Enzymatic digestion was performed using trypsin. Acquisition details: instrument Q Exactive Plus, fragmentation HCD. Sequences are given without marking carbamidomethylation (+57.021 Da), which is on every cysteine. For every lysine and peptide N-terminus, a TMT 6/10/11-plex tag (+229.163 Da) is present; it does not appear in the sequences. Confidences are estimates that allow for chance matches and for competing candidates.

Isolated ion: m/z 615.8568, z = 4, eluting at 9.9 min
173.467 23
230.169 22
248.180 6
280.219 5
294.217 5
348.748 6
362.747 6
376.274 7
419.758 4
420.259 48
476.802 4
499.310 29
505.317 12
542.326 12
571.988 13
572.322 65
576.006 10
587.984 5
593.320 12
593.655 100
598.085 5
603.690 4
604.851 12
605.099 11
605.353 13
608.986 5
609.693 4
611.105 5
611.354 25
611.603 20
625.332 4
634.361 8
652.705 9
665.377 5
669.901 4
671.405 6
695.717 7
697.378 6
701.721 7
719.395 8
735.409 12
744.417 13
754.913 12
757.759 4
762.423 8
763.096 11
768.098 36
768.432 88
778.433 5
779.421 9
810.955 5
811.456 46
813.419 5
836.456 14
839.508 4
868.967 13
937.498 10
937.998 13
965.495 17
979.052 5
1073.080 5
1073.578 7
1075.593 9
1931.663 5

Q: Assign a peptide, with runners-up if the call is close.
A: {"KHDLAKDETTEEK": "near certain, 99%"}

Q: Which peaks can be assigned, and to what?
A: y(1) = 376.274; y(2) = 505.317; y(3) = 634.361; y(4) = 735.409; y(5) = 836.456; y(6) = 965.495; y(8)^2 = 719.395; y(9)^2 = 754.913; y(10)^2 = 811.456; y(11)^2 = 868.967; y(12)^2 = 937.498; y(12)^3 = 625.332; b(1)^2 = 294.217; b(2)^2 = 362.747; b(3) = 839.508; b(3)^2 = 420.259; b(4)^2 = 476.802; b(7)^3 = 499.310; b(8)^3 = 542.326; b(9)^3 = 576.006; b(10)^3 = 609.693; b(11)^3 = 652.705; b(12)^3 = 695.717; precursor-H2O^4 = 611.354; precursor-NH3^4 = 611.603; cleaved tag = 230.169; y(12)^2+i = 937.998